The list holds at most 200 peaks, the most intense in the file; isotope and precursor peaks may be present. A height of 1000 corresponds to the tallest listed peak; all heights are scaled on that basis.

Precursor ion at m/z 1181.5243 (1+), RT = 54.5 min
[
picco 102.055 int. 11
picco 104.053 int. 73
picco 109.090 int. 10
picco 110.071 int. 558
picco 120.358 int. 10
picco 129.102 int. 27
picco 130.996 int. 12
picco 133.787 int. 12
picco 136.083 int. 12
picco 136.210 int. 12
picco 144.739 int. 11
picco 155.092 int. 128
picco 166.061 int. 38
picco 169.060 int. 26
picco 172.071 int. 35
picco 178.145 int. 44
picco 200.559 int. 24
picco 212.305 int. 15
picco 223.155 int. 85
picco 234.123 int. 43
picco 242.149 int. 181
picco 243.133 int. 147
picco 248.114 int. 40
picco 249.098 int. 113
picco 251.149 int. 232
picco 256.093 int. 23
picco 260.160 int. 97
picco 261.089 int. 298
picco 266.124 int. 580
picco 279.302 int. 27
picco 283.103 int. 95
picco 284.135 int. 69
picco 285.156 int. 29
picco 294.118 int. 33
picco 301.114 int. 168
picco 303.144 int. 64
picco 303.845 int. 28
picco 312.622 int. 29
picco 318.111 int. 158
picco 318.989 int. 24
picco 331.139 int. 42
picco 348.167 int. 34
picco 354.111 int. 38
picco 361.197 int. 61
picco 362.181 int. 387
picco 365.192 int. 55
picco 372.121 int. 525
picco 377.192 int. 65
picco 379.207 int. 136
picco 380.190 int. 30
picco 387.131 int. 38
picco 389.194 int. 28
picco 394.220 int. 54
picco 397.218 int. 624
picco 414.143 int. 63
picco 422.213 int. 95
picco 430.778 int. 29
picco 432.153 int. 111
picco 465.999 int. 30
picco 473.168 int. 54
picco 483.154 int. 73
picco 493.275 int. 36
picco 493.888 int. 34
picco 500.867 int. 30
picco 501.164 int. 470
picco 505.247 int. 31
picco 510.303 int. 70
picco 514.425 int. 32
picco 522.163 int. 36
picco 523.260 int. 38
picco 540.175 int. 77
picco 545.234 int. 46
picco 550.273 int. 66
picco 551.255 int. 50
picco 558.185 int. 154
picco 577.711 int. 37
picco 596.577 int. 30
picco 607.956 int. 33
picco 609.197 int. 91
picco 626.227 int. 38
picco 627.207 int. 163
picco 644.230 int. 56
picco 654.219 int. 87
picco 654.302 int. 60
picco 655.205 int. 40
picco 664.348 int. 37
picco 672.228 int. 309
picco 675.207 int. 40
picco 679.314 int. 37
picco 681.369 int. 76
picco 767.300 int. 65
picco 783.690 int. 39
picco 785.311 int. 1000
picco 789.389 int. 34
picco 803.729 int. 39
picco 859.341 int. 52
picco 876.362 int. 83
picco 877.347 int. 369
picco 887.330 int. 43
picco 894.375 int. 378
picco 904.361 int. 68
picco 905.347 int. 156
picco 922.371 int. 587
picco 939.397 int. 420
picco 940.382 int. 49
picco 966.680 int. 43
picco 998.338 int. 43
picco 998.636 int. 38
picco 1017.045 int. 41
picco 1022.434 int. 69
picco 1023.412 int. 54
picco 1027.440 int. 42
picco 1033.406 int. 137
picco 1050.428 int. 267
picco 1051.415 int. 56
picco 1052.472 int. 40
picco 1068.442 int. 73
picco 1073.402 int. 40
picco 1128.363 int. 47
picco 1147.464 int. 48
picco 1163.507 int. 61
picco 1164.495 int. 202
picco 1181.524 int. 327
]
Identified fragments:
102.055  immonium E
104.053  immonium M
110.071  immonium H
172.071  internal-GN
223.155  internal-LH-CO
242.149  y2-H2O
251.149  internal-LH
260.160  y2
261.089  internal-EM
266.124  internal-HQ
283.103  internal-EGN-H2O
285.156  internal-GNL
301.114  internal-EGN
318.111  internal-MEG
365.192  internal-NLH
372.121  b3
379.207  y3-H2O
397.218  y3
422.213  internal-GNLH
432.153  internal-MEGN
473.168  a4
501.164  b4
510.303  y4
540.175  b5-H2O
558.185  b5
644.230  a6
654.219  b6-H2O
655.205  b6-NH3
672.228  b6
681.369  y6
767.300  b7-H2O
785.311  b7
894.375  a8
904.361  b8-H2O
905.347  b8-NH3
922.371  b8
1022.434  a9
1033.406  b9-NH3
1050.428  b9
1052.472  y9-H2O
1163.507  parent-H2O
1164.495  parent-NH3
1181.524  parent
Best match: [Gln->pyro-Glu]-QEMEGNLHQL (prob. 99%)
Calculated mass: 1180.5183 Da; Precursor error: -1.1 ppm; Share of listed intensity explained: 66%; Backbone bonds with an ion: 7 of 9; Organism: Homo sapiens; Measured neutral mass: 1180.517 Da; Stretches of unproven order: Q1-M3

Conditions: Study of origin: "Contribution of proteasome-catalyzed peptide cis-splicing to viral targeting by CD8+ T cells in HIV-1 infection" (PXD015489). This sample is of Homo sapiens origin. Sample conditions: strain: C8166; material: T cell line cells; treatment: HIV-1 IIIB infection; extract: HLA class I-bound peptides (W6/32 immunoprecipitation). Digestion protocol: none (no protease). MS used: Orbitrap Fusion Lumos.